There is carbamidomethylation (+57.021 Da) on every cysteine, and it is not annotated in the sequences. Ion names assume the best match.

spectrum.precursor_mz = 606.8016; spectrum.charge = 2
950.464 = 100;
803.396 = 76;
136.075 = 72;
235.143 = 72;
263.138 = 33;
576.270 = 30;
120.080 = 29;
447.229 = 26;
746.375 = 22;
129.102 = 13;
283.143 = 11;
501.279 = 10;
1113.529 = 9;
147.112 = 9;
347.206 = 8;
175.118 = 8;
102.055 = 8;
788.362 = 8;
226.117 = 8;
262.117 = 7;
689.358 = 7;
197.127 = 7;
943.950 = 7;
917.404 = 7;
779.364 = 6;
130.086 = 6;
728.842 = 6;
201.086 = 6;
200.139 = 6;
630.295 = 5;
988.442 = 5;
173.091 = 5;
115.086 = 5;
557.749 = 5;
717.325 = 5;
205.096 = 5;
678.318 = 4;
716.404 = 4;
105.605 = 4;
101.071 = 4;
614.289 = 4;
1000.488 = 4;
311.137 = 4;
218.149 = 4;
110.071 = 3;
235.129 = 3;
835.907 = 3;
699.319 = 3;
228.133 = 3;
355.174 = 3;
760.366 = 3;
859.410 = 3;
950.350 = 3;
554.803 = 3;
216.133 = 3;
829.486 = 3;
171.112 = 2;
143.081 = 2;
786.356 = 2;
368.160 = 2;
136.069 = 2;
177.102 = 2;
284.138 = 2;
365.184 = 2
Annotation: 102.055 -> imm. E | 120.080 -> imm. F | 136.075 -> imm. Y | 171.112 -> internal-GI | 175.118 -> y1 | 177.102 -> internal-FG-CO | 205.096 -> internal-FG | 228.133 -> internal-GGI | 235.143 -> a2 | 262.117 -> internal-FGG | 263.138 -> b2 | 283.143 -> internal-YF-CO | 311.137 -> internal-YF | 368.160 -> internal-YFG | 447.229 -> y5 | 576.270 -> y6 | 689.358 -> y7 | 746.375 -> y8 | 803.396 -> y9 | 950.464 -> y10 | 1113.529 -> y11
Sequence: VYFGGIEGGGTR - very strong
Mods: none; Elemental formula: C54H81N15O17; Error: -4.0 ppm; Matched intensity: 72%; Bonds covered: 8 of 11; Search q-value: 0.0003; Source protein: N-acetyl-D-glucosamine kinase (LOC116301978, A0A6P8IJX4); Position in protein: 7-18; Observed mass: 1211.589 Da

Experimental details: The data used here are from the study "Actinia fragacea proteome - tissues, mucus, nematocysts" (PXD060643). The biological material was derived from Actinia fragacea. Proteins were digested with trypsin. Fragmentation by HCD; spectra measured on Q Exactive HF.